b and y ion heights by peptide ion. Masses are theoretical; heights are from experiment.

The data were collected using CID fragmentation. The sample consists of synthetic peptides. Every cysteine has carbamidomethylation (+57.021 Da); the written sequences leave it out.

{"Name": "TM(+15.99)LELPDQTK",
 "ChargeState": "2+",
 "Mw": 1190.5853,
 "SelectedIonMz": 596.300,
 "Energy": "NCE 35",
 "mz": [248.160, 249.090, 294.653, 351.195, 362.174, 376.219, 472.258, 491.217, 491.246, 545.776, 588.299, 604.301, 701.354, 701.383, 816.381, 830.425, 943.509, 944.439, 1045.487, 1090.545],
 "intensity": [3, 27, 1, 1, 18, 4, 1, 35, 35, 8, 94, 13, 54, 54, 3, 48, 100, 38, 5, 1],
 "annotation": ["y2", "b2", "y5^2+", "y6^2+", "b3", "y3", "y8^2+", "b4", "y4", "y9^2+", "y5", "b5", "b6", "y6", "b7", "y7", "y8", "b8", "b9", "y9"]}

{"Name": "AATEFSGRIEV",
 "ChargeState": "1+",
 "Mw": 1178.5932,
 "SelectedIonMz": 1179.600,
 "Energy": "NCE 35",
 "mz": [360.213, 373.172, 516.314, 520.240, 573.336, 607.272, 660.367, 664.294, 807.436, 820.395, 933.479, 936.479, 1037.526, 1062.521, 1108.563],
 "intensity": [1, 1, 3, 3, 5, 1, 5, 1, 75, 52, 13, 7, 7, 100, 5],
 "annotation": ["y3", "b4", "y4", "b5", "y5", "b6", "y6", "b7", "y7", "b8", "b9", "y8", "y9", "b10", "y10"]}

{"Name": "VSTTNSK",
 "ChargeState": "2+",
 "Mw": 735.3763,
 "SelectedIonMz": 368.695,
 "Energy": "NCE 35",
 "mz": [147.113, 187.108, 225.121, 234.145, 275.645, 288.155, 319.161, 348.188, 389.203, 449.235, 503.246, 550.283, 590.278, 637.315],
 "intensity": [1, 39, 1, 1, 3, 1, 1, 2, 1, 10, 1, 100, 1, 35],
 "annotation": ["y1", "b2", "y4^2+", "y2", "y5^2+", "b3", "y6^2+", "y3", "b4", "y4", "b5", "y5", "b6", "y6"]}

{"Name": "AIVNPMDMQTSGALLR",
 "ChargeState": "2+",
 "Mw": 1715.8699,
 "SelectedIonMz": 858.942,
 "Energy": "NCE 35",
 "mz": [284.197, 288.203, 398.240, 401.287, 472.324, 488.766, 495.293, 529.346, 546.279, 611.800, 616.378, 626.333, 660.326, 717.347, 717.425, 741.360, 766.882, 823.424, 845.484, 872.400, 976.524, 1000.459, 1091.551, 1101.507, 1188.539, 1222.592, 1245.560, 1316.597, 1319.645, 1429.681, 1433.688, 1532.756, 1542.766],
 "intensity": [3, 8, 12, 13, 12, 1, 1, 18, 1, 2, 19, 6, 62, 90, 90, 12, 38, 5, 25, 7, 27, 10, 17, 10, 8, 10, 7, 9, 100, 7, 19, 4, 7],
 "annotation": ["b3", "y2", "b4", "y3", "y4", "y9^2+", "b5", "y5", "y10^2+", "y11^2+", "y6", "b6", "y12^2+", "y13^2+", "y7", "b7", "y14^2+", "y15^2+", "y8", "b8", "y9", "b9", "y10", "b10", "b11", "y11", "b12", "b13", "y12", "b14", "y13", "y14", "b15"]}

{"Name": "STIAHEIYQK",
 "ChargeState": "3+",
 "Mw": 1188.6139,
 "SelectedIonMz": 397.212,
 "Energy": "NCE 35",
 "mz": [138.089, 147.113, 189.087, 255.637, 275.171, 276.163, 302.171, 320.158, 340.684, 373.208, 409.214, 438.235, 444.732, 458.232, 501.274, 510.267, 522.261, 551.319, 551.798, 639.310, 680.361, 752.394, 817.420, 888.457, 915.457, 1001.541],
 "intensity": [1, 2, 14, 1, 6, 1, 1, 1, 1, 2, 5, 4, 21, 1, 100, 1, 1, 7, 7, 1, 2, 1, 1, 1, 1, 1],
 "annotation": ["y2^2+", "y1", "b2", "b5^2+", "y2", "y4^2+", "b3", "b6^2+", "y5^2+", "b4", "y6^2+", "y3", "y7^2+", "b8^2+", "y8^2+", "b5", "b9^2+", "y4", "y9^2+", "b6", "y5", "b7", "y6", "y7", "b8", "y8"]}

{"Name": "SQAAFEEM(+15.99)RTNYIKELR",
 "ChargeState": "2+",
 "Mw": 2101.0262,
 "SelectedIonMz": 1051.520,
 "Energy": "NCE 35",
 "mz": [358.172, 417.246, 505.241, 533.735, 545.341, 584.259, 596.844, 634.283, 641.280, 658.425, 670.361, 722.812, 734.882, 763.326, 779.354, 799.404, 821.488, 843.401, 872.938, 907.923, 908.457, 910.361, 935.531, 943.975, 964.465, 1036.579, 1066.462, 1167.510, 1192.680, 1281.553, 1339.715, 1444.616, 1557.700, 1685.795, 1744.869, 1814.838, 1815.906, 1927.922],
 "intensity": [5, 27, 6, 2, 29, 7, 14, 10, 7, 22, 90, 13, 35, 26, 35, 15, 100, 17, 29, 40, 40, 20, 37, 18, 22, 87, 2, 20, 16, 6, 7, 9, 22, 17, 3, 78, 48, 46],
 "annotation": ["b4", "y3", "b5", "b9^2+", "y4", "b10^2+", "y9^2+", "b6", "b11^2+", "y5", "y10^2+", "b12^2+", "y11^2+", "b7", "b13^2+", "y12^2+", "y6", "b14^2+", "y13^2+", "b15^2+", "y14^2+", "b8", "y7", "y15^2+", "b16^2+", "y8", "b9", "b10", "y9", "b11", "y10", "b12", "b13", "b14", "y13", "b15", "y14", "b16"]}

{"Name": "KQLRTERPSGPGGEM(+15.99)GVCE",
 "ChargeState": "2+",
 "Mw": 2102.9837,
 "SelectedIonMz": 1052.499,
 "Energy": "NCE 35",
 "mz": [308.091, 370.245, 464.181, 526.346, 577.325, 611.216, 625.852, 627.394, 654.363, 674.785, 682.873, 739.306, 740.259, 747.395, 756.436, 820.912, 849.423, 867.880, 898.957, 912.537, 924.422, 951.355, 978.973, 988.452, 1008.376, 1009.590, 1095.408, 1096.622, 1153.644, 1192.461, 1250.696, 1307.718, 1348.562, 1364.739, 1477.605, 1493.782, 1578.652, 1734.753, 1847.837],
 "intensity": [2, 1, 1, 11, 1, 3, 3, 6, 4, 2, 7, 7, 4, 100, 85, 8, 6, 8, 6, 37, 15, 9, 20, 81, 15, 3, 2, 3, 9, 27, 1, 1, 42, 4, 5, 5, 7, 1, 1],
 "annotation": ["y2", "b3", "y4", "b4", "b10^2+", "y5", "b11^2+", "b5", "b12^2+", "y13^2+", "b13^2+", "y14^2+", "y6", "b14^2+", "b6", "b15^2+", "b16^2+", "y16^2+", "b17^2+", "b7", "y17^2+", "y9", "b18^2+", "y18^2+", "y10", "b8", "y11", "b9", "b10", "y12", "b11", "b12", "y13", "b13", "y14", "b14", "y15", "y16", "y17"]}

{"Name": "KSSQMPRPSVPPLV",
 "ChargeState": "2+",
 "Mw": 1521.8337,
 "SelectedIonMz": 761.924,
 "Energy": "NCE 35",
 "mz": [216.134, 231.170, 303.166, 328.223, 408.213, 425.276, 431.225, 432.769, 481.295, 500.256, 524.344, 562.265, 598.316, 610.845, 611.376, 646.843, 654.361, 659.318, 703.385, 708.429, 815.419, 864.530, 912.472, 961.583, 999.504, 1092.623, 1098.572, 1195.625, 1220.682, 1292.678, 1307.714, 1394.746, 1405.762],
 "intensity": [1, 1, 1, 9, 1, 56, 7, 2, 3, 5, 3, 9, 12, 3, 3, 16, 9, 20, 100, 24, 10, 4, 2, 41, 4, 20, 71, 3, 2, 2, 11, 12, 1],
 "annotation": ["b2", "y2", "b3", "y3", "b7^2+", "y4", "b4", "y8^2+", "y9^2+", "b9^2+", "y5", "b5", "b11^2+", "y11^2+", "y6", "b12^2+", "y12^2+", "b6", "b13^2+", "y7", "b7", "y8", "b8", "y9", "b9", "y10", "b10", "b11", "y11", "b12", "y12", "y13", "b13"]}